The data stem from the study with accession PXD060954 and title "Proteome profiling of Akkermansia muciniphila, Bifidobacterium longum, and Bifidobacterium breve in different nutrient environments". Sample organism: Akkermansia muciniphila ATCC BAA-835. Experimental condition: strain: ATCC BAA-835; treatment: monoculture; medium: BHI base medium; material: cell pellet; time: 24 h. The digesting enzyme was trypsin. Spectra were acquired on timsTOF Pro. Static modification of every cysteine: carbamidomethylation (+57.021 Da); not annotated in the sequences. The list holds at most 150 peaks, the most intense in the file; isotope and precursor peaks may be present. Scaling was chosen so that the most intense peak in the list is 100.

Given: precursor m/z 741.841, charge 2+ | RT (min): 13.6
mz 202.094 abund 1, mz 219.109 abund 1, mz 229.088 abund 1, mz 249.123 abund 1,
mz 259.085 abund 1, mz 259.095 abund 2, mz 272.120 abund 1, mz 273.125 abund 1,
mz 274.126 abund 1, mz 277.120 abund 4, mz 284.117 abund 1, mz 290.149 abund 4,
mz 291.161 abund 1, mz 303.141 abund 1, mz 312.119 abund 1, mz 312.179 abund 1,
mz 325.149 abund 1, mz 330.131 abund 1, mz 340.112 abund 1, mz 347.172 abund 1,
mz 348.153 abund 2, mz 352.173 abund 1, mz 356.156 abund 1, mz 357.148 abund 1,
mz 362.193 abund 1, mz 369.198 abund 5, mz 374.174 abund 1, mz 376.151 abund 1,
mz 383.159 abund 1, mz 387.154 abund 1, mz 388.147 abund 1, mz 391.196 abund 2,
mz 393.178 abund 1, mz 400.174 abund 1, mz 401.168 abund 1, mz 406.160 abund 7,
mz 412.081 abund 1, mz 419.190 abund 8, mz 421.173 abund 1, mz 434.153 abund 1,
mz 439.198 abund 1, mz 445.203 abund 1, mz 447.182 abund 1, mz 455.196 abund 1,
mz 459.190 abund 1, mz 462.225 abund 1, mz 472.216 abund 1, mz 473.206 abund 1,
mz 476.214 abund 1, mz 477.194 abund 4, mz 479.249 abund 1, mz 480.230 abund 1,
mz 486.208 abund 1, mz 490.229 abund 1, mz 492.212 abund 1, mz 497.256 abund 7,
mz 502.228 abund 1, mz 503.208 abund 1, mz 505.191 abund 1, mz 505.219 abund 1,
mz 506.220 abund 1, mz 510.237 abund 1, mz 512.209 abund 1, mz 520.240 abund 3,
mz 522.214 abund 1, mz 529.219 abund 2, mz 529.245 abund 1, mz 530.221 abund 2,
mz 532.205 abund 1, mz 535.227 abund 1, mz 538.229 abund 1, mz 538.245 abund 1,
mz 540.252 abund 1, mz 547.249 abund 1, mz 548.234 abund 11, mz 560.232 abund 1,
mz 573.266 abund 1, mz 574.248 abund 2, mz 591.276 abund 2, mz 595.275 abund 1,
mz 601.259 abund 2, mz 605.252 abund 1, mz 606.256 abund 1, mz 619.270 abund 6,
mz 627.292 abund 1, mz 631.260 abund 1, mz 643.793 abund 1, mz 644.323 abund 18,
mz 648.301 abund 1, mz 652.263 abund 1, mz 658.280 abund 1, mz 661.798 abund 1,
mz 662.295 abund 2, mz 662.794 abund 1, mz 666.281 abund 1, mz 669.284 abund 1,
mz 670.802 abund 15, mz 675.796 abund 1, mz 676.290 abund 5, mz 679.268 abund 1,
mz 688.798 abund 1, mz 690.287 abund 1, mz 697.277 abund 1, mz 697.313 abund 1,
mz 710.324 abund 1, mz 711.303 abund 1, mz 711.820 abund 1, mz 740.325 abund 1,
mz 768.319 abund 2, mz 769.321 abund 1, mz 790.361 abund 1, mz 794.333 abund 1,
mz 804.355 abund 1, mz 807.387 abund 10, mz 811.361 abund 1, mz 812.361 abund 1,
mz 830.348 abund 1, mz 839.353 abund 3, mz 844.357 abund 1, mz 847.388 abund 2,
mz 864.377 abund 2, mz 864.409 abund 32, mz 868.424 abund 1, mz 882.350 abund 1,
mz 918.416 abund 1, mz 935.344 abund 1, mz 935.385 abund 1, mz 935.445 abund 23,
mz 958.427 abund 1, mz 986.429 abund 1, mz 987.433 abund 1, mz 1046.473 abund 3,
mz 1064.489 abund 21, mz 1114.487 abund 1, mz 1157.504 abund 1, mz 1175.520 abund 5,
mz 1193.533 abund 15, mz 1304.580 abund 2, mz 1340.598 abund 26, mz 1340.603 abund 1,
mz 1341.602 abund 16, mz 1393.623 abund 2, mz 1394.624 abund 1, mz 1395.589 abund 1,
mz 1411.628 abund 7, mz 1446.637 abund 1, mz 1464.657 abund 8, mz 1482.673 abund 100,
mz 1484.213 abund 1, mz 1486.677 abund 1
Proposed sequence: AAFEEAGYFQGHR - 0.99
Mods: none
Molecular formula: C67H91N19O20
Calculated mass: 1481.6688 Da
Intensity explained: 85%
Protein's organism: Akkermansia muciniphila
Measured neutral mass: 1481.667 Da
Annotated peaks: internal FE-CO at 249.123 | internal FE at 277.120 | b3 at 290.149 | internal EEA-H2O at 312.119 | y2 at 312.179 | internal EEA at 330.131 | internal AFE at 348.153 | y3-NH3 at 352.173 | y3 at 369.198 | internal FEE-H2O at 388.147 | a4 at 391.196 | internal FEE at 406.160 | b4 at 419.190 | internal EAGY at 421.173 | internal YFQ at 439.198 | internal AFEE at 477.194 | y4-H2O at 479.249 | y4-NH3 at 480.230 | y4 at 497.256 | a5 at 520.240 | b5 at 548.234 | a6 at 591.276 | b6-H2O at 601.259 | b6 at 619.270 | y5-NH3 at 627.292 | y5 at 644.323 | a7 at 648.301 | b7-H2O at 658.280 | y11-H2O++ at 661.798 | y11-NH3++ at 662.295 | y11-NH3++ iso1 at 662.794 | y11++ at 670.802 | b7 at 676.290 | y12-H2O++ at 697.313 | y6-NH3 at 790.361 | y6 at 807.387 | a8 at 811.361 | b8 at 839.353 | y7-NH3 at 847.388 | y7 at 864.409 | y8-NH3 at 918.416 | y8 at 935.445 | a9 at 958.427 | b9 at 986.429 | b9 iso1 at 987.433 | y9-H2O at 1046.473 | y9 at 1064.489 | b10 at 1114.487 | y10-H2O at 1175.520 | y10 at 1193.533 | y11 at 1340.598 | y11 iso1 at 1341.602 | y12-H2O at 1393.623 | y12-H2O iso1 at 1394.624 | y12 at 1411.628 | precursor at 1482.673